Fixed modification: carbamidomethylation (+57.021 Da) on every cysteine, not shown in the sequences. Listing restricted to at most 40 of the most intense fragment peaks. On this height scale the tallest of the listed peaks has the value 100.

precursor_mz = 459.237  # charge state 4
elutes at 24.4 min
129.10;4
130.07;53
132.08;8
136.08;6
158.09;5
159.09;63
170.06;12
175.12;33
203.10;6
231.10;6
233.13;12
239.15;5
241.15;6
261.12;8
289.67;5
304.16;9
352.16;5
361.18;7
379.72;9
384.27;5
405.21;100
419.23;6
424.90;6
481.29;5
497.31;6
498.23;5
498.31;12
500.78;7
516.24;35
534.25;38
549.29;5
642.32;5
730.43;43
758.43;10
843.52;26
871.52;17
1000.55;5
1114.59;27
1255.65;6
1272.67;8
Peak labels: 175.12 [y1+ +R]; 304.16 [y2+ +E]; 405.21 [y3+ +T]; 534.25 [y4+ +E]; 384.27 [b3+ +VRK]; 498.31 [b4+ +N]; 758.43 [b6+ +PY]; 379.72 [b6++]; 871.52 [b7+ +I]; 1000.55 [b8+ +E]; 500.78 [b8++]; 1114.59 [b9+ +N]; 158.09 [y1-NH3+]; 516.24 [y4-H2O+]; 352.16 [y5-NH3++]; 239.15 [b2-NH3+]; 481.29 [b4-NH3+]; 241.15 [b4-NH3++]; 289.67 [b5-NH3++]; 549.29 [b9-NH3++]; 642.32 [b10-NH3++]; 730.43 [a6+]; 843.52 [a7+]; 203.10 [int ET-CO]; 231.10 [int ET]; 233.13 [int PY-CO]; 261.12 [int PY]; 136.08 [imm. Y]; 159.09 [imm. W]
Top hit: VRKNPYIENWETER 0.99
Modifications: none
Molecular formula: C81H124N24O25
Matched intensity: 81%
Backbone bonds with an ion: 10 of 13
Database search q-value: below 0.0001
Neutral mass: 1832.919 Da
Order taken from the database: V1-K3, P5-Y6

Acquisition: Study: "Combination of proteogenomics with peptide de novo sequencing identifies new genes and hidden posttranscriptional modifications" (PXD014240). The sample derives from Sordaria macrospora. Proteolytic enzyme: trypsin.